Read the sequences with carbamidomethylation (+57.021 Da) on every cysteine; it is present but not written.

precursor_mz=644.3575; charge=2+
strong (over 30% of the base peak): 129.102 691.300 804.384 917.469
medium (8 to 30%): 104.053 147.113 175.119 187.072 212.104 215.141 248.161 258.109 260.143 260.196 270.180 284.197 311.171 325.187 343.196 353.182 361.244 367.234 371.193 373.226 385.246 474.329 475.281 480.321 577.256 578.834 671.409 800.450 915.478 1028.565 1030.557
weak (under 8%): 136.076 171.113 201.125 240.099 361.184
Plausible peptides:
1. MKLDEPVNLTK, probability 0.90
Formula: C56H98N14O18S | Theoretical neutral mass: 1286.6904 Da | Mass error: +7.8 ppm | Matched intensity: 40% | Bond coverage: 8 of 10 | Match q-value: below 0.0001 | Measured neutral mass: 1286.700 Da | Residues the ladder does not order: P6-N8
Peak annotations: 129.102 y1-H2O; 361.244 y3; 1028.565 y9; 671.409 y6; 147.113 y1; 915.478 y8; 260.143 b2; 311.171 internal PVN; 373.226 b3; 248.161 y2; 104.053 Imm-M; 800.450 y7; 578.834 y10^2

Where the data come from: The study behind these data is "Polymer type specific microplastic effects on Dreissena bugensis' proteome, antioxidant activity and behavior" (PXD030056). Derived from Dreissena rostriformis bugensis. The sample: material: digestive gland. Proteins were digested with trypsin. The peptides were measured on Q Exactive HF-X.